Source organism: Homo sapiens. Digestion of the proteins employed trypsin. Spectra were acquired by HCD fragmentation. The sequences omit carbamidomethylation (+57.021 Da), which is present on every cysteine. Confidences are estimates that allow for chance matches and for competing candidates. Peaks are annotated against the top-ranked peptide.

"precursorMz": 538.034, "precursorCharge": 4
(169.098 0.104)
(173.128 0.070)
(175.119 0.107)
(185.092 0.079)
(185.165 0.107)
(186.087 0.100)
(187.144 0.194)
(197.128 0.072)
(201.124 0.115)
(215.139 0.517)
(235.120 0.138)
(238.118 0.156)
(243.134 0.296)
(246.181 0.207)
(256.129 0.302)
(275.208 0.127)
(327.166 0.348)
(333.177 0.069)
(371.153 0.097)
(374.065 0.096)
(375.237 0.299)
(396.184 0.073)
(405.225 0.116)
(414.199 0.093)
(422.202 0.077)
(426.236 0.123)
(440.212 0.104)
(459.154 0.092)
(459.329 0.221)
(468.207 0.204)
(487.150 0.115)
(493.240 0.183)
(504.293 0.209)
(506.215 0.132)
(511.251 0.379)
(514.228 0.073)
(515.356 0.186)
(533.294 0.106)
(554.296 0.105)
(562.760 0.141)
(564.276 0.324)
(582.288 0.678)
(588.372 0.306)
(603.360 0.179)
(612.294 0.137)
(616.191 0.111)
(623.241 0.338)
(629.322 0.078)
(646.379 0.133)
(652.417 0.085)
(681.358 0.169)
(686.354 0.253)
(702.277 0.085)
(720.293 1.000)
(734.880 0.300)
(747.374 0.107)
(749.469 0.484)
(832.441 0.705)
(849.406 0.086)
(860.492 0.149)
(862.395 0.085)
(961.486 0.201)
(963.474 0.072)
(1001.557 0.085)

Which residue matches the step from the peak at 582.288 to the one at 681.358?
The gap is 99.070, which matches valine (V), residue mass 99.068.

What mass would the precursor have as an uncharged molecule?
Multiplying (m/z − 1.00728) by 4 gives a neutral mass of 2148.107 Da.

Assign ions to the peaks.
169.098 is b2, 173.128 is y3++, 238.118 is b3-H2O, 246.181 is y2, 256.129 is b3, 327.166 is int(PSAA), 375.237 is y7++, 405.225 is int(PHGL), 422.202 is b5-H2O, 426.236 is int(PSAAV), 440.212 is b5, 468.207 is int(PPGTD), 493.240 is b6-H2O, 504.293 is int(PHGLV), 511.251 is b6, 515.356 is y5, 554.296 is a7, 564.276 is b7-H2O, 582.288 is b7, 603.360 is int(PHGLVV), 623.241 is int(PGTDHD), 652.417 is y6, 681.358 is b8, 686.354 is y13++, 734.880 is y14++, 749.469 is y7, 1001.557 is y9

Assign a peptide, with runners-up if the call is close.
PASPSAAVPPGTDHDPHGLVVK
ID confidence: confident, 99%